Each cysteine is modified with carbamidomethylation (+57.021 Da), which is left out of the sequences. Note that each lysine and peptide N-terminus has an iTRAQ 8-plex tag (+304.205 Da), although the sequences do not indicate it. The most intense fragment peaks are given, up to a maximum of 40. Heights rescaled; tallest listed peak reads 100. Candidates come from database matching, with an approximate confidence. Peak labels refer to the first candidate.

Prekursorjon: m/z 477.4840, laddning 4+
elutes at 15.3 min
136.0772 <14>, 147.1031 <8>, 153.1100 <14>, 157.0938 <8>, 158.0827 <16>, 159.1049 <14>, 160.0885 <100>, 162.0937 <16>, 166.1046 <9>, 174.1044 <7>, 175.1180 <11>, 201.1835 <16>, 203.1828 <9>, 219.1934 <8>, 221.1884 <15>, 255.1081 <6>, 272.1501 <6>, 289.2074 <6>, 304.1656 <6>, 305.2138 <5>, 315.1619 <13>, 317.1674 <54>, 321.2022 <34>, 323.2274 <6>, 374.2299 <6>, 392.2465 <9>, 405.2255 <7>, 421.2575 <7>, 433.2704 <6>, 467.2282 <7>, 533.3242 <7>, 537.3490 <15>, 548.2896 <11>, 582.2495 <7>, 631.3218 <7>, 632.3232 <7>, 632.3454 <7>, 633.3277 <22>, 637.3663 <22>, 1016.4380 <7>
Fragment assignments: 175.12 [y1+], 304.17 [y2+], 467.23 [y3+], 582.25 [y4+], 1016.44 [y7+], 392.25 [b1+], 136.08 [imm Y], 305.21 [tag ion]
Rank 1: SIDRDYDRDYER
Probability: 90%
Modifications: only the fixed ones
Elemental formula: C73[13C]7H123N24[15N]O29
Calculated monoisotopic mass: 1905.9124 Da
Explained intensity: 12%
Cleavages seen: 6 of 11
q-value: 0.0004
From protein: Tight junction protein 2 (Tjp2, Q9Z0U1)
Measured neutral mass: 1905.907 Da

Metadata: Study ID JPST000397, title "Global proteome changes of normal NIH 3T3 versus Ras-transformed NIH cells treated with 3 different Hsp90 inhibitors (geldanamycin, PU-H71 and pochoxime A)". Sampled organism(s): Mus musculus. Conditions of this sample: material: cultured fibroblast cells; time: 24 h treatment; medium: DMEM with 10% fetal bovine serum; mixed in run: normal NIH-3T3 and Ras-transformed NIH-3T3 cells treated with vehicle (DMSO), geldanamycin, PU-H71 or pochoxime A. Peptides were generated by digestion with trypsin. What were the spectra measured on? TripleTOF 5600.